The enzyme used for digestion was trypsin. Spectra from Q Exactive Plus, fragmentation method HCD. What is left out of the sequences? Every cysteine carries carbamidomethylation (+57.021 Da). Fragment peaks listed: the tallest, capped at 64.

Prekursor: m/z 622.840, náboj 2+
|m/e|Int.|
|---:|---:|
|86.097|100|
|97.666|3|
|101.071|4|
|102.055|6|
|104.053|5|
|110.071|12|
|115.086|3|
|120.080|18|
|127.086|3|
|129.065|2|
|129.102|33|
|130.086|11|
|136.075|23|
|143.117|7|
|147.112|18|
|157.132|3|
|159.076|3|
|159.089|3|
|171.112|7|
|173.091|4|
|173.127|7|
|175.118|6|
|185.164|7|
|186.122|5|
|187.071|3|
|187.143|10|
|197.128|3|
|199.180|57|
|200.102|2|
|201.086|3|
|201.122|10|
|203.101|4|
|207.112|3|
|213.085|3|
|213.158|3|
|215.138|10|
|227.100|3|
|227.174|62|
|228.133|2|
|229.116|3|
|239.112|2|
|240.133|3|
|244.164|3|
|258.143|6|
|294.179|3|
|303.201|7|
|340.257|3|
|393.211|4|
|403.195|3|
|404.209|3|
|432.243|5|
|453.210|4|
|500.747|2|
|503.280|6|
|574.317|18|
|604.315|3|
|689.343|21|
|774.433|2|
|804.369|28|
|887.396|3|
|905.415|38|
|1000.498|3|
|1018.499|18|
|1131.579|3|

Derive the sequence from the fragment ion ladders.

The neutral mass is 1243.665 Da for the 2+ precursor at m/z 622.840.

y ions read from the C-terminal end; the starting point is water plus a proton (19.018):
y1 147.112: +128.094 = K
y 303.201: +156.089 = perhaps R, or G + V (order unknown)
y 432.243: +129.042 = E
y 503.280: +71.037 = A
y 574.317: +71.037 = A
y 689.343: +115.026 = D
y 804.369: +115.026 = D
y 905.415: +101.046 = T
y 1018.499: +113.084 = L/I
y 1131.579: +113.080 = L/I
Last y ion to whole peptide (MH+): 113.09 = L/I

b series, read from the N-terminus, beginning at a proton (1.007):
b2 227.174: +226.167 = tentatively L/I + L/I
b3 340.257: +113.083 = L/I

Reading, N- to C-terminus: LLLTDDAAE[156.089]K (unresolved stretches are given as masses). L is written for L/I.

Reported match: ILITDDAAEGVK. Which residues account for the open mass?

156.089 = GV (calculated 156.090)
The peptide's calculated mass is 1243.666 Da.

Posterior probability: 0.99
Peak identities: imm(L/I) (86.097) | imm(E) (102.055) | y1-H2O+ (129.102) | y1-NH3+ (130.086) | y1+ (147.112) | internal DA-CO (159.076) | internal AE-CO (173.091) | internal DA (187.071) | internal IT-CO (187.143) | internal IT-H2O (197.128) | a2+ (199.180) | internal AE (201.086) | internal IT (215.138) | b2+ (227.174) | y3+ (303.201) | b3+ (340.257) | y4+ (432.243) | y9++ (453.210) | y10-H2O++ (500.747) | y5+ (503.280) | y6+ (574.317) | y7+ (689.343) | y8+ (804.369) | y9+ (905.415) | y10-H2O+ (1000.498) | y10+ (1018.499) | y11+ (1131.579)